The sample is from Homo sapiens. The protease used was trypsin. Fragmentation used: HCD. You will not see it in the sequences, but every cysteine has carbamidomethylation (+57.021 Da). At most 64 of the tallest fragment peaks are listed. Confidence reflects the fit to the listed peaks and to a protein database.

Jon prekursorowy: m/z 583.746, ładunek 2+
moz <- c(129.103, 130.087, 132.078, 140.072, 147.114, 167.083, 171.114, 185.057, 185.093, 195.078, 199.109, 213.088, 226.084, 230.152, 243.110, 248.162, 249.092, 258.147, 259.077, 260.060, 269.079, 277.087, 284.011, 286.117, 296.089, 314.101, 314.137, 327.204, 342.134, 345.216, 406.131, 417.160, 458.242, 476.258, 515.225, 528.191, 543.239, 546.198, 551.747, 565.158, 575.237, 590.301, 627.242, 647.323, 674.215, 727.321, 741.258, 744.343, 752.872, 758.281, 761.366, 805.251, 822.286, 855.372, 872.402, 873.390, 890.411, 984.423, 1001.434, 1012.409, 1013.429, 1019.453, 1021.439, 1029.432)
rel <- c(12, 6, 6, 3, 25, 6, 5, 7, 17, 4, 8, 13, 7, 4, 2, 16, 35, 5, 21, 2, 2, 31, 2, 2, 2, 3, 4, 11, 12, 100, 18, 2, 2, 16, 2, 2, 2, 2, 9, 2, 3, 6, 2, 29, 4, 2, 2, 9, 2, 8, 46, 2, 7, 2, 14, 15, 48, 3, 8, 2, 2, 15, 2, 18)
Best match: M[Oxidation]EENGNMPTK
Match confidence: 99%
Modified residues: oxidation on M1; Elemental formula: C45H75N13O19S2; Share of listed intensity explained: 83%; Bond coverage: 9 of 9; Measured neutral mass: 1165.477 Da
Annotation: [(129.103, "y1-H2O"), (130.087, "y1-NH3"), (147.114, "y1"), (171.114, "internal PT-CO"), (199.109, "internal PT"), (213.088, "b2-CH4SO"), (230.152, "y2-H2O"), (248.162, "y2"), (249.092, "a2"), (259.077, "b2-H2O"), (277.087, "b2"), (286.117, "internal NGN"), (327.204, "y3-H2O"), (342.134, "b3-CH4SO"), (345.216, "y3"), (406.131, "b3"), (417.160, "internal NGNM"), (458.242, "y4-H2O"), (476.258, "y4"), (551.747, "p-CH4SO++"), (575.237, "p-NH3++"), (590.301, "y5"), (627.242, "b6-CH4SO"), (647.323, "y6"), (674.215, "b6-NH3"), (744.343, "y7-NH3"), (758.281, "b7-CH4SO"), (761.366, "y7"), (805.251, "b7-NH3"), (822.286, "b7"), (872.402, "y8-H2O"), (873.390, "y8-NH3"), (890.411, "y8"), (1001.434, "y9-H2O"), (1019.453, "y9")]